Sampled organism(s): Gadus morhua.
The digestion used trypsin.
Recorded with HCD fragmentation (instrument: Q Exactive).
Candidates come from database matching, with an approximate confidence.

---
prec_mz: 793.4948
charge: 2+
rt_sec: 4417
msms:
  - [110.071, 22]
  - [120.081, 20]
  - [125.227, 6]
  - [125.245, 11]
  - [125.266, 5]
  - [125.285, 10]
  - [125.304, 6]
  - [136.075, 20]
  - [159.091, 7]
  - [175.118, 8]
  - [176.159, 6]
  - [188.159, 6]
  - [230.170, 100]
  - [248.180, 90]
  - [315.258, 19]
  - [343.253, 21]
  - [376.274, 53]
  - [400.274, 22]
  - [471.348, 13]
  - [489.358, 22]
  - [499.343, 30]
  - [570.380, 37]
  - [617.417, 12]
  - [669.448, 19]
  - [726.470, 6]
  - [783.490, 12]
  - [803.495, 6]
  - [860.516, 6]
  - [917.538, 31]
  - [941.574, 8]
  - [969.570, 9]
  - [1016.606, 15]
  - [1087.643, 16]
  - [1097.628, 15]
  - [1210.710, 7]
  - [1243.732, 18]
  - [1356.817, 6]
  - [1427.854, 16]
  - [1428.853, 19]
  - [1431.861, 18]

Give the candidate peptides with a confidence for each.
  (tmt)-IGVAVGGWQIK(tmt), 0.99

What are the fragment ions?
159.09 (imm. W) | 230.17 (cleaved tag) | 315.26 (a1) | 343.25 (b1) | 376.27 (y1) | 400.27 (b2) | 471.35 (a3) | 489.36 (y2) | 499.34 (b3) | 570.38 (b4) | 617.42 (y3) | 669.45 (b5) | 726.47 (b6) | 783.49 (b7) | 803.50 (y4) | 860.52 (y5) | 917.54 (y6) | 941.57 (a8) | 969.57 (b8) | 1016.61 (y7) | 1087.64 (y8) | 1097.63 (b9) | 1210.71 (b10) | 1243.73 (y10)

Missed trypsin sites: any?
None.